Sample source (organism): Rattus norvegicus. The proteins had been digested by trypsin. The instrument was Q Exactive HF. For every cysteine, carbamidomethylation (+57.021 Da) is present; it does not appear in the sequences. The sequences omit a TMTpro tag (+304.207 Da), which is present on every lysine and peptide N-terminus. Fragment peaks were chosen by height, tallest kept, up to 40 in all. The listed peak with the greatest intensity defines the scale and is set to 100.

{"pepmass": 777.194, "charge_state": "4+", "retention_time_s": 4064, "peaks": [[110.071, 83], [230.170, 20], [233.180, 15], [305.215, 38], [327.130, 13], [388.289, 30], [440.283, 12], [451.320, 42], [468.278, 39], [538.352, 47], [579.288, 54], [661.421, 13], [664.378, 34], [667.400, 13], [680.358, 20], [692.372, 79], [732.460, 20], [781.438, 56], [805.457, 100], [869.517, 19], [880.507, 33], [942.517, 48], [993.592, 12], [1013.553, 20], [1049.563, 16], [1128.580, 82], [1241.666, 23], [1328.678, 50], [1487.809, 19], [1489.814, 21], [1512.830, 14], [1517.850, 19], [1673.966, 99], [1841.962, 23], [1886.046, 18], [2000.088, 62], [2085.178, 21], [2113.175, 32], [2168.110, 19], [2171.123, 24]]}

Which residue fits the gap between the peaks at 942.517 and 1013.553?
Gap 71.036: alanine (A), residue mass 71.037.

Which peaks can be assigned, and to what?
451.320 y1 +K; 538.352 y2 +S; 667.400 y3 +E; 781.438 y4 +N; 880.507 y5 +V; 993.592 y6 +L; 579.288 b2 +CN; 692.372 b3 +I; 805.457 b4 +L; 942.517 b5 +H; 1013.553 b6 +A; 1128.580 b7 +D; 1241.666 b8 +I; 1673.966 b9 +K; 1886.046 b11 +PD; 2000.088 b12 +N; 2113.175 b13 +I; 664.378 a3; 2085.178 a13; 327.130 int PDN; 661.421 int DIK; 732.460 int ADIK; 110.071 imm(H); 305.215 cleaved tag

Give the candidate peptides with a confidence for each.
CNILHADIKPDNILVNESK
Posterior probability: 0.99

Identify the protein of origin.
Serine/threonine-protein kinase PRP4 homolog (Prp4k, Q5RKH1), residues 809 to 827; the same sequence is also encoded elsewhere (other genes: 1).

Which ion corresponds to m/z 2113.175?
m/z 2113.175 is due to b13, that is, the first 13 residues (CNILHADIKPDNI), charge 1+.